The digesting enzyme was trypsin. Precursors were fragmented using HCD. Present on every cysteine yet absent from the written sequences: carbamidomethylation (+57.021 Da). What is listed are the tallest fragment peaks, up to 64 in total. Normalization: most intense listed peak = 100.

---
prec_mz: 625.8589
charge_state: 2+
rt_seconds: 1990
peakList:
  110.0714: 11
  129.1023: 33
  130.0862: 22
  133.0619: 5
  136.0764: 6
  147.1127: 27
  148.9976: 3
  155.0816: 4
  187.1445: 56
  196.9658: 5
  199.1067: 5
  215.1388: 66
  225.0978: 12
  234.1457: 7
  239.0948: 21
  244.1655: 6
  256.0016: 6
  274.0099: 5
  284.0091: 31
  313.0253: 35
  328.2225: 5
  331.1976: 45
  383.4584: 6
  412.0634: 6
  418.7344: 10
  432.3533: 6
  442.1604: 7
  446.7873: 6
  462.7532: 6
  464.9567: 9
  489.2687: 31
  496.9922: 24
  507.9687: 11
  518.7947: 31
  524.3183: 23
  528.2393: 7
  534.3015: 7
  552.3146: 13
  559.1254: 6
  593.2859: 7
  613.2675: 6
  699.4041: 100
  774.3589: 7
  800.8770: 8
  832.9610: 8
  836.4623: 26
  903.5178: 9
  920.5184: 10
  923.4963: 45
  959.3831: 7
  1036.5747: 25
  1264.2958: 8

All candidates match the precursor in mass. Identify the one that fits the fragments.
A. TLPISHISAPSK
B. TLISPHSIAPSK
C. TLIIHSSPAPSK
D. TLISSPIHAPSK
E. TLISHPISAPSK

TLISHPISAPSK, labeled E. In terms of matched b and y ions, the counts are 8 for A, 11 for B, 9 for C, 11 for D and 14 for E.

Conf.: almost certain, 99%
Peak labels: immonium H (110.0714) | y1-H2O (129.1023) | y1-NH3 (130.0862) | y1 (147.1127) | a2 (187.1445) | b2 (215.1388) | SH internal (225.0978) | y2 (234.1457) | b3 (328.2225) | y3 (331.1976) | y8++ (418.7344) | y5 (489.2687) | y10++ (518.7947) | a5 (524.3183) | b5-H2O (534.3015) | b5 (552.3146) | y7 (699.4041) | y8 (836.4623) | b9 (920.5184) | y9 (923.4963) | y10 (1036.5747)